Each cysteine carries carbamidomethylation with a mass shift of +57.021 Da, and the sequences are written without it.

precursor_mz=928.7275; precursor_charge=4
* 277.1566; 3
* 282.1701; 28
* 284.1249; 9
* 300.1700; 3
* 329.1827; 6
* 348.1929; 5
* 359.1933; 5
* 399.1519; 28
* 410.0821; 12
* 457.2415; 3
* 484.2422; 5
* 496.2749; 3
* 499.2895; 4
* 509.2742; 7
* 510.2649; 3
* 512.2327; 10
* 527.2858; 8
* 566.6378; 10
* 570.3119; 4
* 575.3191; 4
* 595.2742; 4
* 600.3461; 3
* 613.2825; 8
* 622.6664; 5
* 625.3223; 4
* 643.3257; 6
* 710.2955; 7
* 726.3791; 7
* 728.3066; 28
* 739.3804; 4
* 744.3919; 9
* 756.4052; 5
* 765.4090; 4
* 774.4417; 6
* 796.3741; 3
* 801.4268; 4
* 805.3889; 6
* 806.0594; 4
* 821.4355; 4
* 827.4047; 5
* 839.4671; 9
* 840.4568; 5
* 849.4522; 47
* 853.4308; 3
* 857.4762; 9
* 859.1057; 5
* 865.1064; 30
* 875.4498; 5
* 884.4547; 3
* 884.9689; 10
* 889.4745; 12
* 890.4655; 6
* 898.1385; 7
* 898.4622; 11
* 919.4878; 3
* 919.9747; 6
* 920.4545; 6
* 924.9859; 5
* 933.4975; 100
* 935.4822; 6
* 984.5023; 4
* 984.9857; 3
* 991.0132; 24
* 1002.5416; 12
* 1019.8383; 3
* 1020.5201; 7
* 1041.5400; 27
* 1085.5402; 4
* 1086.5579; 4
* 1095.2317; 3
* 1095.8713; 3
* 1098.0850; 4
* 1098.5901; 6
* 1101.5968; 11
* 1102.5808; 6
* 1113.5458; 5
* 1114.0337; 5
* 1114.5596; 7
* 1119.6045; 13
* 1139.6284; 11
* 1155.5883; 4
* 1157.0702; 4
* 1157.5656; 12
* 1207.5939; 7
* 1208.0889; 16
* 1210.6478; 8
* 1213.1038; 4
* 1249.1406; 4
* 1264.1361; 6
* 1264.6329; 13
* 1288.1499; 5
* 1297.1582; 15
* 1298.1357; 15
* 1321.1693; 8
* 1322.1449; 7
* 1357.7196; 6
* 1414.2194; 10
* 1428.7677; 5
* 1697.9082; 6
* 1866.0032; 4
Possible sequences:
1. GSITSVQAIYVPADDLTDPAPATAFAHLDATTVLNR - near certain, 99%
Molecular formula: C164H259N43O55
Cleavages seen: 21 of 35
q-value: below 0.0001
Species: Myxococcus xanthus
Neutral mass: 3710.881 Da
Assigned peaks:
774.4417: y7
889.4745: y8 +D
1002.5416: y9 +L
1139.6284: y10 +H
570.3119: y10²⁺
1210.6478: y11 +A
1357.7196: y12 +F
1428.7677: y13 +A
765.4090: y14²⁺ +T
1697.9082: y16 +PA
849.4522: y16²⁺
566.6378: y16³⁺
884.9689: y17²⁺ +A
1866.0032: y18 +P
933.4975: y18²⁺
622.6664: y18³⁺
991.0132: y19²⁺ +D
1041.5400: y20²⁺ +T
1098.0850: y21²⁺ +L
1155.5883: y22²⁺ +D
1213.1038: y23²⁺ +D
1297.1582: y25²⁺ +PA
865.1064: y25³⁺
898.1385: y26³⁺ +V
359.1933: b4
744.3919: b8
857.4762: b9 +I
1020.5201: b10 +Y
1119.6045: b11 +V
756.4052: y14-H2O²⁺
924.9859: y18-NH3²⁺
1288.1499: y25-H2O²⁺
527.2858: b6-H2O
726.3791: b8-H2O
839.4671: b9-H2O
840.4568: b9-NH3
1101.5968: b11-H2O
1102.5808: b11-NH3
277.1566: internal IY
284.1249: internal PAD
348.1929: internal AIY
399.1519: internal PADD
509.2742: internal PAPATA
512.2327: internal PADDL
613.2825: internal PADDLT
1098.5901: y21²⁺ M+1

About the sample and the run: This sample is of Myxococcus xanthus origin. Recorded for this sample: material: cells; treatment: biotin 100 µM and cephalexin 35 µg/ml; time: 4 h; medium: 1% CTT liquid medium; extract: streptavidin enrichment of biotinylated proteins, on-bead tryptic digest. Peptides were generated by digestion with trypsin. Instrument: Orbitrap Exploris 480; fragmentation: HCD.